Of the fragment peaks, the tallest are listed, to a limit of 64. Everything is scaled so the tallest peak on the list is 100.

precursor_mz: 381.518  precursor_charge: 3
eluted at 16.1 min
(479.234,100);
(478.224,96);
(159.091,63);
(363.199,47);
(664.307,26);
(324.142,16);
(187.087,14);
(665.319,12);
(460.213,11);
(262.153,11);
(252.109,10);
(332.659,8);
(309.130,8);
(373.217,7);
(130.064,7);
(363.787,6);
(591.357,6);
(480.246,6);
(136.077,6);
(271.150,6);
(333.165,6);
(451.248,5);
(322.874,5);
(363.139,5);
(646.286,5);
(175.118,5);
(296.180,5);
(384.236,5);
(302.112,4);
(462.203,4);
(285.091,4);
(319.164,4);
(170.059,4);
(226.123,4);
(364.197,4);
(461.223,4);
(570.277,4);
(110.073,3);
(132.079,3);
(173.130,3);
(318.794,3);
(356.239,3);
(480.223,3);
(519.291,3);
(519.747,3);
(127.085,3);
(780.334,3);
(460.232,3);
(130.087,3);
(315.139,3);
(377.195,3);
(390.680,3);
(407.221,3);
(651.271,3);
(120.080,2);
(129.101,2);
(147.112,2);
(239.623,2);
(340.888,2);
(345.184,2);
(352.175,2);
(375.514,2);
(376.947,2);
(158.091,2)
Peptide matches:
  NHGAVWDTSR [almost certain, 99%]
Modifications: none
Chemical formula: C48H71N17O16
Calculated mass: 1141.5265 Da
Share of listed intensity explained: 74%
Bonds covered: 7 of 9
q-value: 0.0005
From protein: Expansin-like A2 (LOC115702055, A0A803NQX9)
Order taken from the database: N1-H2, A4-V5
Annotation: 175.118 is y1, 262.153 is y2, 363.199 is y3, 478.224 is y4, 664.307 is y5, 332.659 is y5^2, 252.109 is b2, 309.130 is b3, 479.234 is b5, 665.319 is b6, 333.165 is b6^2, 780.334 is b7, 390.680 is b7^2, 158.091 is y1-NH3, 345.184 is y3-H2O, 460.213 is y4-H2O, 646.286 is y5-H2O, 324.142 is y5-NH3^2, 363.139 is b4-NH3, 461.223 is b5-H2O, 462.203 is b5-NH3, 375.514 is p-H2O^3, 302.112 is internal WD, 110.073 is imm. H, 159.091 is imm. W

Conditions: The material is from Cannabis sativa. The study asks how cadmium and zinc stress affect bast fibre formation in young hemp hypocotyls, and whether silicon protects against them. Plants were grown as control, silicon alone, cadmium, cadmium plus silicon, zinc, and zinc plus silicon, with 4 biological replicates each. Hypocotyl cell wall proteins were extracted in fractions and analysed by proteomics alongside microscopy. Experimental condition: material: hypocotyl; treatment: cadmium + silicon. The protease used was trypsin. Instrument: TripleTOF 6600; fragmentation: CID.